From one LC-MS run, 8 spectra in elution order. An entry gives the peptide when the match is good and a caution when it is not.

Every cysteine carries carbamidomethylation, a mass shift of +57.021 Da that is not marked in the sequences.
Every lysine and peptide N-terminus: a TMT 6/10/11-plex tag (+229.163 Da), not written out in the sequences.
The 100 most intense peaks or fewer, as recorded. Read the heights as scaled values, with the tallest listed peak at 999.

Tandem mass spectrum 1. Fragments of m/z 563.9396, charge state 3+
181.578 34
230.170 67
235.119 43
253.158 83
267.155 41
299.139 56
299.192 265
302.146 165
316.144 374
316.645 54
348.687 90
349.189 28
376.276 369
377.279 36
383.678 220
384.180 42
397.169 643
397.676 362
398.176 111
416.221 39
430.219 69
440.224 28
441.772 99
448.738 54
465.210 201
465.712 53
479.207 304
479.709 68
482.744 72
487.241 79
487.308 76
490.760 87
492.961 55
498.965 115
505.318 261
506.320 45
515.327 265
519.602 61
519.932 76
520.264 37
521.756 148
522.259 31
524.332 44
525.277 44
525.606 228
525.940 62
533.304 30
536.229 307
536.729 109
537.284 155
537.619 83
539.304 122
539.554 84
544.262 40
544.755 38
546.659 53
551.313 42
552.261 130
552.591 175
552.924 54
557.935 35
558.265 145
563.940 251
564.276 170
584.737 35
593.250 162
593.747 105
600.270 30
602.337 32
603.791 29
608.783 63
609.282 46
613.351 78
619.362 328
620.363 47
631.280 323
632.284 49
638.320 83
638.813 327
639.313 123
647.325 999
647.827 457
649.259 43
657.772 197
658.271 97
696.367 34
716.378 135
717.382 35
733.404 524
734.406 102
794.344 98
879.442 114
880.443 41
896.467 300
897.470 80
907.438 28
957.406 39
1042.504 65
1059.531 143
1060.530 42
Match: S[Phospho]PHYYNNEK (confidence 0.99)
PTMs: phosphorylation on S1; Calculated monoisotopic mass: 1688.7965 Da; Mass error: +0.3 ppm; Intensity explained: 74%; Bond coverage: 7 of 8; Protein: DNA helicase, putative (PF3D7_1357500, Q8IDD0); Taxon: Plasmodium falciparum
Fragment annotation:
cleaved tag	230.17
PH internal	235.12
b3-H3PO4++	267.16
b3++	316.14
b3++ isotope	316.65
b4-H3PO4++	348.69
b4-H3PO4++ isotope	349.19
y1	376.28
y1 isotope	377.28
b1	397.17
b4++	397.68
b4++ isotope	398.18
b5-H3PO4++	430.22
y5-NH3++	440.22
y5++	448.74
b5++	479.21
b5++ isotope	479.71
b6-H3PO4++	487.24
y2-H2O	487.31
y2	505.32
y2 isotope	506.32
y6-NH3++	521.76
y6-NH3++ isotope	522.26
b3-H3PO4	533.30
b6++	536.23
b6++ isotope	536.73
b7-H3PO4++	544.26
precursor-H2O+++	557.94
precursor-NH3+++	558.27
precursor+++	563.94
precursor+++ isotope	564.28
b7-NH3++	584.74
b7++	593.25
b7++ isotope	593.75
y3-NH3	602.34
b8-H3PO4++	608.78
b8-H3PO4++ isotope	609.28
y3	619.36
y3 isotope	620.36
b3	631.28
b3 isotope	632.28
y8-H2O++	638.32
y8-NH3++	638.81
y8-NH3++ isotope	639.31
y8++	647.33
y8++ isotope	647.83
b8-NH3++	649.26
b8++	657.77
b8++ isotope	658.27
b4-H3PO4	696.37
y4-NH3	716.38
y4-NH3 isotope	717.38
y4	733.40
y4 isotope	734.41
b4	794.34
y5-NH3	879.44
y5-NH3 isotope	880.44
y5	896.47
y5 isotope	897.47
b5	957.41
y6-NH3	1042.50
y6	1059.53
y6 isotope	1060.53

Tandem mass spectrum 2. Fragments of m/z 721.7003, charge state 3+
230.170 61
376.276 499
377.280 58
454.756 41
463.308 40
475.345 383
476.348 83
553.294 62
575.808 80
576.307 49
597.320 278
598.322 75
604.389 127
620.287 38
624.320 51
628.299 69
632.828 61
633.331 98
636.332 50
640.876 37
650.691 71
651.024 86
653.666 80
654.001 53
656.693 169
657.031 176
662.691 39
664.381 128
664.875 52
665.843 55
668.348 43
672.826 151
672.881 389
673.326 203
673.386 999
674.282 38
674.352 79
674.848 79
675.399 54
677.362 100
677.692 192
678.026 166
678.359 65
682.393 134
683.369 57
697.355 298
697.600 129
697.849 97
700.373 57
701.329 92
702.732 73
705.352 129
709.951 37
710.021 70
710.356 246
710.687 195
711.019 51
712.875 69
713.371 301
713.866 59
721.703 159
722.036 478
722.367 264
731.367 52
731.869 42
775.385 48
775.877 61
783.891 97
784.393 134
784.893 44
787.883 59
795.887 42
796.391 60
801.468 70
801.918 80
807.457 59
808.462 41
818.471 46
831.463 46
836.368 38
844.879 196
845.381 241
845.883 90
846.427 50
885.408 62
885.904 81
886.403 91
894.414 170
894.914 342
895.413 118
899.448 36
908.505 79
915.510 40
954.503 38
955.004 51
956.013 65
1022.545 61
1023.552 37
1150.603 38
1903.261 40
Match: HTEPLTNQNT[Phospho]NEVK (confidence 0.99)
PTMs: phosphorylation on T10; Calculated monoisotopic mass: 2162.0775 Da; Mass error: +0.7 ppm; Intensity explained: 40%; Bond coverage: 9 of 13; Protein: Rhoptry neck protein 4 (PF3D7_1116000, Q8IIK5); Taxon: Plasmodium falciparum
Fragment annotation:
cleaved tag	230.17
y1	376.28
y1 isotope	377.28
b6++	454.76
y2	475.35
y2 isotope	476.35
b8++	575.81
b8++ isotope	576.31
b3	597.32
b3 isotope	598.32
y3	604.39
b9-NH3++	624.32
y8++	628.30
b9++	632.83
b10-H3PO4++	674.35
b10-H3PO4++ isotope	674.85
precursor+++	721.70
b11-H3PO4++	731.37
b11-H3PO4++ isotope	731.87
y11-NH3++	775.39
y11++	783.89
y11++ isotope	784.39
y11++ 2nd isotope	784.89
b12-H3PO4++	795.89
b12-H3PO4++ isotope	796.39
y5-H3PO4	801.47
b5	807.46
b5 isotope	808.46
b12++	844.88
b12++ isotope	845.38
b12++ 2nd isotope	845.88
b13-H2O++	885.41
b13-NH3++	885.90
b13-NH3++ isotope	886.40
b13++	894.41
b13++ isotope	894.91
b13++ 2nd isotope	895.41
y5	899.45
b6	908.51
y6-H3PO4	915.51
b7	1022.55
b7 isotope	1023.55
b8	1150.60

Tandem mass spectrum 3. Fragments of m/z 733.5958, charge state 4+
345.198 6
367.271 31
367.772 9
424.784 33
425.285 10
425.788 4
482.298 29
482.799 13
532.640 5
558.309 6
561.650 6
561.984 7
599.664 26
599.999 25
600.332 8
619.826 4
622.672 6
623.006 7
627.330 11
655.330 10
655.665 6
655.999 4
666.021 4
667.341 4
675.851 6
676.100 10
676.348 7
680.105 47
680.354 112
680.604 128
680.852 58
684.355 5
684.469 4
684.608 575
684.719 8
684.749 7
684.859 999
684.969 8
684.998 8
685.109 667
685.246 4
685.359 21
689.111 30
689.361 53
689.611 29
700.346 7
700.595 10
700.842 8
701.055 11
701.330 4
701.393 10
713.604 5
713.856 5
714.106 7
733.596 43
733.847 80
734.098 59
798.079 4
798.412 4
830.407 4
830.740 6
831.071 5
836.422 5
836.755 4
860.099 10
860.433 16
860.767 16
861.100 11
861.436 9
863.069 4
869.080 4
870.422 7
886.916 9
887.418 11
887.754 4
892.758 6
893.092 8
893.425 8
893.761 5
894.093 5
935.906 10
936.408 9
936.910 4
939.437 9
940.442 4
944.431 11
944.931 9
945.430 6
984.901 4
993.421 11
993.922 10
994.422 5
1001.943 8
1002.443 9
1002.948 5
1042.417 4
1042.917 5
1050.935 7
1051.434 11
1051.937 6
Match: DNVS[Phospho]NESNS[Phospho]KCDDDKK (confidence 0.35); alternatively DNVS[Phospho]NES[Phospho]NSKCDDDKK (confidence 0.35); alternatively DNVSNES[Phospho]NS[Phospho]KCDDDKK (confidence 0.20)
Protein: Protein PFC0760c (PFC0760c, O77384); Taxon: Plasmodium falciparum
Fragment annotation, taking the likeliest candidate:
b1	345.20
y2++	367.27
y2++ isotope	367.77
y3++	424.78
y3++ isotope	425.29
y3++ 2nd isotope	425.79
y4++	482.30
y4++ isotope	482.80
y7+++	532.64
b3	558.31
y6++	619.83
b4-H3PO4	627.33
y10+++	655.33
y10+++ isotope	655.67
y10+++ 2nd isotope	656.00
precursor++++	733.60
precursor++++ isotope	733.85
precursor++++ 2nd isotope	734.10
y15+++	863.07
b6-H3PO4	870.42
b12-H3PO4++	935.91
b12-H3PO4++ isotope	936.41
b12-H3PO4++ 2nd isotope	936.91
b12++	984.90
b13-H3PO4++	993.42
b13-H3PO4++ isotope	993.92
b13-H3PO4++ 2nd isotope	994.42
b13++	1042.42
b13++ isotope	1042.92
b14-H3PO4++	1050.94
b14-H3PO4++ isotope	1051.43
b14-H3PO4++ 2nd isotope	1051.94

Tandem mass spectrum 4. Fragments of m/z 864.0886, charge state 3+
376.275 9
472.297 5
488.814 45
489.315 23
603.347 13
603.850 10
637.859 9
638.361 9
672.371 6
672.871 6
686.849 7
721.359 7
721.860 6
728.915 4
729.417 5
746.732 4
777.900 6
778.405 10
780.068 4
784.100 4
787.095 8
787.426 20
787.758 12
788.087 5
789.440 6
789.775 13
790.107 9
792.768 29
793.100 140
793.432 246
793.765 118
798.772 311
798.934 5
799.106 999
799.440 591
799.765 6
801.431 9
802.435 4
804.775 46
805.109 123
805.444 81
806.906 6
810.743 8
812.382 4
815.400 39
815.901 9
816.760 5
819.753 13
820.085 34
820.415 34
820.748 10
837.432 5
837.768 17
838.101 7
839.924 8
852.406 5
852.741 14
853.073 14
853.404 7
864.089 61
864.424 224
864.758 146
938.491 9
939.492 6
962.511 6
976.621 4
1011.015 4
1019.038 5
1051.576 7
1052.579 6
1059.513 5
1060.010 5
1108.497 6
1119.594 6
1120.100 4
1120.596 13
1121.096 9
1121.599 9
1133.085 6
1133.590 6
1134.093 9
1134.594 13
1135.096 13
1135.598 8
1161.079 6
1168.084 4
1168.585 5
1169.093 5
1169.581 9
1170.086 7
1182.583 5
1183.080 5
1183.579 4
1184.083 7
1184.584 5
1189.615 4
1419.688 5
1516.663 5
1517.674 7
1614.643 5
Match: EITNNHLS[Phospho]S[Phospho]NDKNEK (confidence 0.35); alternatively EIT[Phospho]NNHLSS[Phospho]NDKNEK (confidence 0.20)
Fragment annotation, taking the likeliest candidate:
y1	376.28
b2	472.30
y4++	488.81
y4++ isotope	489.32
y6++	603.35
y6++ isotope	603.85
y7-H3PO4++	637.86
y7-H3PO4++ isotope	638.36
y7++	686.85
y8-H3PO4++	721.36
y8-H3PO4++ isotope	721.86
y9-H3PO4++	777.90
y9-H3PO4++ isotope	778.41
b5	801.43
b5 isotope	802.44
precursor+++	864.09
b6	938.49
b6 isotope	939.49
y4	976.62
b7	1051.58
b7 isotope	1052.58
b8-H3PO4	1120.60
b8-H3PO4 isotope	1121.60
b11-H3PO4	1516.66
b11-H3PO4 isotope	1517.67
b11	1614.64

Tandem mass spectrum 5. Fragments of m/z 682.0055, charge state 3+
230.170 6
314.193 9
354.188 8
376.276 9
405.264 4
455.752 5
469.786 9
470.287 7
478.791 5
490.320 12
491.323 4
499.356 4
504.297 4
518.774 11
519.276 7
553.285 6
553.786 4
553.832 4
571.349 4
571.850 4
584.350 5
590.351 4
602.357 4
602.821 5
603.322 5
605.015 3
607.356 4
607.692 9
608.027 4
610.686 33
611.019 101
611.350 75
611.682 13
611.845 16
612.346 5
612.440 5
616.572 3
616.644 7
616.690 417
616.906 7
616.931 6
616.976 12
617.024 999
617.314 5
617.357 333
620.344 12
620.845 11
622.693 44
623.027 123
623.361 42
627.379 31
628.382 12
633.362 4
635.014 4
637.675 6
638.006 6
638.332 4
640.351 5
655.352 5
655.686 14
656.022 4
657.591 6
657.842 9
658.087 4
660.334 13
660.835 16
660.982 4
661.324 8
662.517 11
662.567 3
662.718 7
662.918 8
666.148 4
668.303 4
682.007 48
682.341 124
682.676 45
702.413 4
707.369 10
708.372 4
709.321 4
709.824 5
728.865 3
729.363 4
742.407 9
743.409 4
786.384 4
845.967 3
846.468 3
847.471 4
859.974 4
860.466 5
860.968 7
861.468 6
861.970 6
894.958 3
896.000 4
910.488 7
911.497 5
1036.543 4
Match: IRLS[Phospho]QES[Phospho]VDHNK (confidence 0.90)
PTMs: phosphorylation on S4 and phosphorylation on S7; Calculated monoisotopic mass: 2042.9957 Da; Mass error: -0.5 ppm; Intensity explained: 9%; Bond coverage: 7 of 11; Protein: Actin-related protein, putative (PF3D7_0719300, Q8IBQ9); Taxon: Plasmodium falciparum
Fragment annotation:
cleaved tag	230.17
y3++	314.19
y1	376.28
b5-H3PO4++	405.26
y6-H3PO4++	455.75
b6-H3PO4++	469.79
b6-H3PO4++ isotope	470.29
y2	490.32
y2 isotope	491.32
b2	499.36
b6++	518.77
b6++ isotope	519.28
b7-H3PO4++	553.29
b7-H3PO4++ isotope	553.79
b8-H3PO4++	602.82
b8-H3PO4++ isotope	603.32
b3	612.44
y3	627.38
y3 isotope	628.38
b9-H3PO4++	660.33
b9-H3PO4++ isotope	660.84
precursor+++	682.01
b9++	709.32
b9++ isotope	709.82
b10-H3PO4++	728.87
b10-H3PO4++ isotope	729.36
y4	742.41
y4 isotope	743.41
y6-H3PO4	910.49
y6-H3PO4 isotope	911.50
b6	1036.54

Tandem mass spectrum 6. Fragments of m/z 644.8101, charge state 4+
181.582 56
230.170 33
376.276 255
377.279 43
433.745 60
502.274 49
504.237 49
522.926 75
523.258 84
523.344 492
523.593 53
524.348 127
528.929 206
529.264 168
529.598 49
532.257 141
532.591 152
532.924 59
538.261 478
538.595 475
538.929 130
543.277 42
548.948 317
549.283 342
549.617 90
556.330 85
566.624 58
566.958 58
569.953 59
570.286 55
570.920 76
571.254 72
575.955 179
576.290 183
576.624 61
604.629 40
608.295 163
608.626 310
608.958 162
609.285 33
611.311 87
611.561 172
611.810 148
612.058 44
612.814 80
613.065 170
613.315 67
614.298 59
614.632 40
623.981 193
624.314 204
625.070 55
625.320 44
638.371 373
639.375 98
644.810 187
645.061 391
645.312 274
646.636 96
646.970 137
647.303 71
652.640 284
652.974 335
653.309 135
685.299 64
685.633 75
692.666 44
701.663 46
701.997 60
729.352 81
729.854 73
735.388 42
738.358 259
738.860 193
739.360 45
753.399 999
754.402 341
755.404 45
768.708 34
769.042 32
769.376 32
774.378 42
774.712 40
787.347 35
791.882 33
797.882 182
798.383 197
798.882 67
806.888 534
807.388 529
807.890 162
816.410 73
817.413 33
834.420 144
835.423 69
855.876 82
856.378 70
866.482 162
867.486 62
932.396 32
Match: GLS[Phospho]SYDNNRQEHIDDFK (confidence 0.50); alternatively GLSS[Phospho]YDNNRQEHIDDFK (confidence 0.50)
Protein: CID domain-containing protein (PF3D7_0215500, O96234); Taxon: Plasmodium falciparum
Fragment annotation, taking the likeliest candidate:
cleaved tag	230.17
y1	376.28
y1 isotope	377.28
y5++	433.75
y6++	502.27
y2	523.34
y2 isotope	524.35
y11+++	548.95
y11+++ isotope	549.28
y11+++ 2nd isotope	549.62
b4-H3PO4	556.33
b12+++	570.92
b12+++ isotope	571.25
y3	638.37
y3 isotope	639.38
precursor++++	644.81
precursor++++ isotope	645.06
precursor++++ 2nd isotope	645.31
b15+++	685.30
b15+++ isotope	685.63
y4-H2O	735.39
b11-H3PO4++	738.36
b11-H3PO4++ isotope	738.86
b11-H3PO4++ 2nd isotope	739.36
y4	753.40
y4 isotope	754.40
y4 2nd isotope	755.40
b11++	787.35
b12-H3PO4++	806.89
b12-H3PO4++ isotope	807.39
b12-H3PO4++ 2nd isotope	807.89
b6-H3PO4	834.42
b6-H3PO4 isotope	835.42
b12++	855.88
b12++ isotope	856.38
y5	866.48
y5 isotope	867.49
b6	932.40

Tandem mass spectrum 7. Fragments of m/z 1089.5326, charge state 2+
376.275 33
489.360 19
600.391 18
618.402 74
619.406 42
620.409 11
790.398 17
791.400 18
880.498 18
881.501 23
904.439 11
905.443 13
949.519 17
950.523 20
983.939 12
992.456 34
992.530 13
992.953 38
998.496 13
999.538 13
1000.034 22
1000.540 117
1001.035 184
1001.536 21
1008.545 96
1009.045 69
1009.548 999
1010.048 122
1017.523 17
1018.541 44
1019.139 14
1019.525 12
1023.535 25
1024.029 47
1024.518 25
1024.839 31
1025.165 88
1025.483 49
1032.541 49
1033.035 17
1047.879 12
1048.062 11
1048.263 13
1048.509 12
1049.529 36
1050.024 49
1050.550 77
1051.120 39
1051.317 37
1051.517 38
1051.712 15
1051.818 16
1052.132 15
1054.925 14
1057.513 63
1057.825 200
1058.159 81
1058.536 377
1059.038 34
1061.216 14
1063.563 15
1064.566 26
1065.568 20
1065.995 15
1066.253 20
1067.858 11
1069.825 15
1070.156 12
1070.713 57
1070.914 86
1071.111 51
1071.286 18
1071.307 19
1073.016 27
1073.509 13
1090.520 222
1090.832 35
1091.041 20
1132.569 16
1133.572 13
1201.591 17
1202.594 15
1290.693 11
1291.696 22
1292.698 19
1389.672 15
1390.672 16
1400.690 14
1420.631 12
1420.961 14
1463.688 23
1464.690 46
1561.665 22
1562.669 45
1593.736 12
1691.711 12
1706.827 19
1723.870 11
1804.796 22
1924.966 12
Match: ENM[Oxidation]GININS[Phospho]FDELK (confidence 0.90)
PTMs: oxidation on M3 and phosphorylation on S9; Calculated monoisotopic mass: 2177.0481 Da; Mass error: +1.2 ppm; Intensity explained: 7%; Bond coverage: 7 of 13; Protein: WD repeat-containing protein, putative (PF3D7_1138800, Q8IHX6); Taxon: Plasmodium falciparum
Fragment annotation:
y1	376.28
y2	489.36
y3-H2O	600.39
y3	618.40
y3 isotope	619.41
y3 2nd isotope	620.41
b5	790.40
y5	880.50
b6	904.44
y6-H3PO4	949.52
y6-H3PO4 isotope	950.52
b7	1017.52
y7-H3PO4	1063.56
y9-H3PO4	1290.69

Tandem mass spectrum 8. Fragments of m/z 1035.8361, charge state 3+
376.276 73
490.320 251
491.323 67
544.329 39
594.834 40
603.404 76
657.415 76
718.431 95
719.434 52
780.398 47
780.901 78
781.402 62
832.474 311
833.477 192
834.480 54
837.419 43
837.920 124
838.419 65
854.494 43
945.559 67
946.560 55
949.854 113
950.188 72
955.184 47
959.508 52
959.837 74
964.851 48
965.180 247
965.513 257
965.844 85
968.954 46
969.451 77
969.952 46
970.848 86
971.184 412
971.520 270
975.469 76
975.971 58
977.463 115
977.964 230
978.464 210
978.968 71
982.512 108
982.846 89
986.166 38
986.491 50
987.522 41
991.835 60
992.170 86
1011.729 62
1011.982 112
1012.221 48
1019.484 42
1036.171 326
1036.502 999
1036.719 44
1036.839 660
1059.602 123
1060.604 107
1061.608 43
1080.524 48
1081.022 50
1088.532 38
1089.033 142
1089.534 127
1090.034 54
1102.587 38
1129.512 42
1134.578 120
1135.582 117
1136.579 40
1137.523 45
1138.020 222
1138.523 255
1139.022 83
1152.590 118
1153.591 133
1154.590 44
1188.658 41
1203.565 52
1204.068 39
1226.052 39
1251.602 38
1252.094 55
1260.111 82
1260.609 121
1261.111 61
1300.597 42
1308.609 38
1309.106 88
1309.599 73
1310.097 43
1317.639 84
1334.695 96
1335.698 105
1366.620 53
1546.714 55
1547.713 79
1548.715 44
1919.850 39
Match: NSILS[Phospho]QTVS[Phospho]LNGDAEQNINDINK (confidence 0.90); alternatively NSILSQT[Phospho]VS[Phospho]LNGDAEQNINDINK (confidence 0.05)
PTMs: phosphorylation on S5 and phosphorylation on S9; Calculated monoisotopic mass: 3104.4834 Da; Mass error: +1.0 ppm; Intensity explained: 34%; Bond coverage: 12 of 22; Protein: NOT family protein, putative (PF3D7_1417200, Q8ILS4); Taxon: Plasmodium falciparum
Fragment annotation, taking the likeliest candidate:
y1	376.28
y2	490.32
y2 isotope	491.32
b3	544.33
y3	603.40
b4	657.42
y4	718.43
y4 isotope	719.43
y12++	780.40
y12++ isotope	780.90
y12++ 2nd isotope	781.40
y5	832.47
y5 isotope	833.48
y5 2nd isotope	834.48
y13++	837.42
b6-H3PO4	854.49
y6	945.56
y6 isotope	946.56
y15-NH3++	968.95
y15-NH3++ isotope	969.45
y15-NH3++ 2nd isotope	969.95
y15++	977.46
y15++ isotope	977.96
y15++ 2nd isotope	978.46
y15++ 3rd isotope	978.97
y7	1059.60
y7 isotope	1060.60
y7 2nd isotope	1061.61
b8-H2O	1134.58
b8-H2O isotope	1135.58
b8-H2O 2nd isotope	1136.58
b8	1152.59
b8 isotope	1153.59
b8 2nd isotope	1154.59
b10-H3PO4	1334.70
b10-H3PO4 isotope	1335.70
b11	1546.71
b11 isotope	1547.71
b11 2nd isotope	1548.72

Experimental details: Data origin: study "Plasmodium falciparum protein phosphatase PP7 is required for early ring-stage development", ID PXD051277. Sample: Plasmodium falciparum 3D7. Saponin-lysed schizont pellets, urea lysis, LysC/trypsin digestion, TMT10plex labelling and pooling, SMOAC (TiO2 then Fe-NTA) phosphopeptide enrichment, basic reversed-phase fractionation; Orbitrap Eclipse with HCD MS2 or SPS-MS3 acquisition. Sample details: strain: 3D7 DiCre PP7-HA:loxP; material: schizonts (saponin-lysed parasite pellet); medium: RPMI 1640 with Albumax II in human erythrocytes; extract: SMOAC phosphopeptide enrichment, basic reversed-phase fractionation; tmt channels: vehicle (DMSO) vs rapamycin-induced PP7 disruption, 5 each; fraction: fraction 4. Digest: trypsin. Instrument: Orbitrap Eclipse (fragmentation by CID).